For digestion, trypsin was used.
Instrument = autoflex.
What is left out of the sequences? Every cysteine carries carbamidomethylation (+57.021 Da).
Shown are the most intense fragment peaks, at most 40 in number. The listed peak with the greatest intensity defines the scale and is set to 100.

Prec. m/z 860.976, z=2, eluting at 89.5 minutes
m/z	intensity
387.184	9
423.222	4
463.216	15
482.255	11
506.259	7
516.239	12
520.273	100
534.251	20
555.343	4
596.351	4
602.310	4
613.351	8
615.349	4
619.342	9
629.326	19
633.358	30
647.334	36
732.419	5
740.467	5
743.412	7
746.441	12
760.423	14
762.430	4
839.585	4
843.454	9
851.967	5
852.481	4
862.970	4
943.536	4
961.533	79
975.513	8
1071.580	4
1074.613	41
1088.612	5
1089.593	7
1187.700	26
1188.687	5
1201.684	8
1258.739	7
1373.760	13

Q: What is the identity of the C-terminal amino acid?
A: K = lysine.

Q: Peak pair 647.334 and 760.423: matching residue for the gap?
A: A residue mass of 113.084, that of leucine or isoleucine (L/I), matches the observed gap of 113.089.

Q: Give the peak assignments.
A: 520.27 = y4 | 961.53 = y8 | 1074.61 = y9 | 647.33 = b6 | 633.36 = y5 | 1187.70 = y10 | 534.25 = b5 | 629.33 = b6-H2O | 463.22 = b4 | 760.42 = b7 | 1373.76 = y12 | 746.44 = y6 | 516.24 = b5-H2O | 843.45 = b8-H2O | 387.18 = int SLDA | 619.34 = a6 | 1201.68 = b11 | 975.51 = b9 | 1258.74 = y11 | 506.26 = a5 | 851.97 = precursor-H2O(2+) | 423.22 = y3 | 1071.58 = b10-NH3 | 615.35 = y5-H2O

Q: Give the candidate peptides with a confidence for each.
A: FSLDALITNILPFEK (0.99)

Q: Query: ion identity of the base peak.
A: That's y4 at m/z 520.273, in other words the last 4 residues (PFEK), charge 1+.

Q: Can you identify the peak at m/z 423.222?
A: m/z 423.222, ion y3, the last 3 residues (FEK), charge 1+.

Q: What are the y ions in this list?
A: y3, y4, y5, y6, y8, y9, y10, y11 and y12.

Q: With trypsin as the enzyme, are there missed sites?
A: Zero.